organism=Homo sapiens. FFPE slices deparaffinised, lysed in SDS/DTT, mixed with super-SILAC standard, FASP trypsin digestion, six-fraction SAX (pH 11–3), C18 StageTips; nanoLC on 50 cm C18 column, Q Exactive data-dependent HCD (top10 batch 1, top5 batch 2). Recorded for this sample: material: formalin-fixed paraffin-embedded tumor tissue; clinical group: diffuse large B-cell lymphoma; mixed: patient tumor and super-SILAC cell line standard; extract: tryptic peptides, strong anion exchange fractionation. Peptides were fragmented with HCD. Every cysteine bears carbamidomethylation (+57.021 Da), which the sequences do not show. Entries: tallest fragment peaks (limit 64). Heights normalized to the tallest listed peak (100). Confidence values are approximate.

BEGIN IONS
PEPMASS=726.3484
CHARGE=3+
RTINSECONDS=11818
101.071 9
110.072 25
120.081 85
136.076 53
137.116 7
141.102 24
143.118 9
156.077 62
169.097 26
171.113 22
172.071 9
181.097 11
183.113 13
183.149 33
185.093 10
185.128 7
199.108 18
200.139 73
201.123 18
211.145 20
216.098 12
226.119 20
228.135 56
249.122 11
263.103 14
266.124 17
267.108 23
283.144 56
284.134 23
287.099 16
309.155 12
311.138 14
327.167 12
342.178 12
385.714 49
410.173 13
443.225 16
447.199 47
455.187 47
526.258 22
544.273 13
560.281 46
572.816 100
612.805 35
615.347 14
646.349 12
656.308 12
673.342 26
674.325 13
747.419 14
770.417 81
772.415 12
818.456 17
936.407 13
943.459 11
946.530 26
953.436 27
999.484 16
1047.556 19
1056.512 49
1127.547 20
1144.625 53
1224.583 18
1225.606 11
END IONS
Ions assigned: 156.077 -> y1, 284.134 -> y2, 447.199 -> y3, 560.281 -> y4, 770.417 -> y6, 385.714 -> y6^2+, 999.484 -> y9, 1056.512 -> y10, 1127.547 -> y11, 612.805 -> y12^2+, 228.135 -> b2, 342.178 -> b3, 443.225 -> b4, 544.273 -> b5, 953.436 -> b8, 266.124 -> y2-H2O, 267.108 -> y2-NH3, 526.258 -> b5-H2O, 936.407 -> b8-NH3, 200.139 -> a2, 141.102 -> int(PA-CO), 169.097 -> int(PA), 172.071 -> int(GGG), 183.149 -> int(PI-CO), 211.145 -> int(PI), 216.098 -> int(NT), 226.119 -> int(PAG), 249.122 -> int(TF), 263.103 -> int(FD), 287.099 -> int(GGGD), 410.173 -> int(FFD), 455.187 -> int(PAGGGD), 615.347 -> int(PILYQ), 101.071 -> Imm-Q, 110.072 -> Imm-H, 120.081 -> Imm-F, 136.076 -> Imm-Y
Assignment: NLNTTFFDPAGGGDPILYQH 99%
PTMs: none
Chemical formula: C99H141N25O31
Mass error: +0.4 ppm
Matched intensity: 67%
Source protein: Cytochrome c oxidase subunit 1 (MT-CO1, P00395)
Precursor neutral mass: 2176.023 Da
Order not shown by the fragments: N1-L2, F6-D8, G12-D14, P15-I16